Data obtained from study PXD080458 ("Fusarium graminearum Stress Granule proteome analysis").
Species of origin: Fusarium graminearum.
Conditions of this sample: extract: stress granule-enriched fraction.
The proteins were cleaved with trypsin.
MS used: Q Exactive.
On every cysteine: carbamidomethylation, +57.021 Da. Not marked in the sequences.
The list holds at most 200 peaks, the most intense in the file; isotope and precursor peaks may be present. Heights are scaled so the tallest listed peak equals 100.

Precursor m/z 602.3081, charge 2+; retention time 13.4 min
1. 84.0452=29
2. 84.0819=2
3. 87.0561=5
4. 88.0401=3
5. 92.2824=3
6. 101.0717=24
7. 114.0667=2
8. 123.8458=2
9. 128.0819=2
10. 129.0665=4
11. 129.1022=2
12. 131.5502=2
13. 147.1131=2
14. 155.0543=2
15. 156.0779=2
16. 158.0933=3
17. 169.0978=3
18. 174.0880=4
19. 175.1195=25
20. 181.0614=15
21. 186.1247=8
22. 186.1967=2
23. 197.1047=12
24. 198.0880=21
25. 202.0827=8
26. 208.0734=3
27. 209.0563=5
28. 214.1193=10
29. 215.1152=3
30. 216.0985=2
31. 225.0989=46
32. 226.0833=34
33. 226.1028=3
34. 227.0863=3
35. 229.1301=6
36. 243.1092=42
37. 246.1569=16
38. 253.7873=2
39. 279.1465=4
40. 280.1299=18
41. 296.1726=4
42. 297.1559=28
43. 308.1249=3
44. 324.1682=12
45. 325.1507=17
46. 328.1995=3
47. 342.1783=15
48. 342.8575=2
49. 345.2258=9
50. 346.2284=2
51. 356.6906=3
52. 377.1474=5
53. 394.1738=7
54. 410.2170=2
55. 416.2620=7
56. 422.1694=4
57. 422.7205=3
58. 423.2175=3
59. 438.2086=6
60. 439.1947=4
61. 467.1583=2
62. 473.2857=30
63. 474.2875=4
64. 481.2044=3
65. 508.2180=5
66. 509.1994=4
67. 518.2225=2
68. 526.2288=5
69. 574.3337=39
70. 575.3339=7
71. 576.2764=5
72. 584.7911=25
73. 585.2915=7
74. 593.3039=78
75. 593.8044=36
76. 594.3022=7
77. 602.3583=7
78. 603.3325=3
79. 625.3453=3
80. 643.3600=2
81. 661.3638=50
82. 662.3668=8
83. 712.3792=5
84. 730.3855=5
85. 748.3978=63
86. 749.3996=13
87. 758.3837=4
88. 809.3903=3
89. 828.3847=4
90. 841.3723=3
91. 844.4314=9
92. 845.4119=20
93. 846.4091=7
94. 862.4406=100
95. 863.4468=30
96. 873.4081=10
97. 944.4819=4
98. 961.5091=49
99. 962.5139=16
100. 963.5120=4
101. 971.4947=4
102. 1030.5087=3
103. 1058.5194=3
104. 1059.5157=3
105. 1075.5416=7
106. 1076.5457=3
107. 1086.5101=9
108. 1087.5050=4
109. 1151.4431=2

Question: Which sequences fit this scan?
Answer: {"QNVNSSTGAVAR": "99%"}

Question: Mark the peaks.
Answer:
84.0452	immonium Q-17
87.0561	immonium N
101.0717	a1
129.0665	int(GA)
158.0933	y1-17
174.0880	int(NS-28)
175.1195	y1
186.1247	int(NV-28)
202.0827	int(NS)
214.1193	int(NV)
215.1152	a2
225.0989	b2-18
226.0833	b2-17
226.1028	b2-18+i
227.0863	b2-17+i
229.1301	y2-17
243.1092	b2
246.1569	y2
324.1682	b3-18
325.1507	b3-17
328.1995	y3-17
342.1783	b3
345.2258	y3
346.2284	y3+i
416.2620	y4
422.7205	y9-18(2+)
438.2086	b4-18
439.1947	b4-17
473.2857	y5
474.2875	y5+i
526.2288	b5-17
574.3337	y6
575.3339	y6+i
593.3039	prec-18(2+)
593.8044	prec-18(2+)+i
594.3022	prec-18(2+)+2i
643.3600	y7-18
661.3638	y7
662.3668	y7+i
730.3855	y8-18
748.3978	y8
749.3996	y8+i
844.4314	y9-18
845.4119	y9-17
846.4091	y9-17+i
862.4406	y9
863.4468	y9+i
944.4819	y10-17
961.5091	y10
962.5139	y10+i
963.5120	y10+2i
1058.5194	y11-17
1059.5157	y11-17+i

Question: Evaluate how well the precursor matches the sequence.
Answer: Error in ppm: +1.1 (calculated m/z 602.3075).

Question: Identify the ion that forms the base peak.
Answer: It is y9 at m/z 862.4406: the last 9 residues (NSSTGAVAR), charge 1+.

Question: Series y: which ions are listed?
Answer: y1, y2, y3, y4, y5, y6, y7, y8, y9 and y10.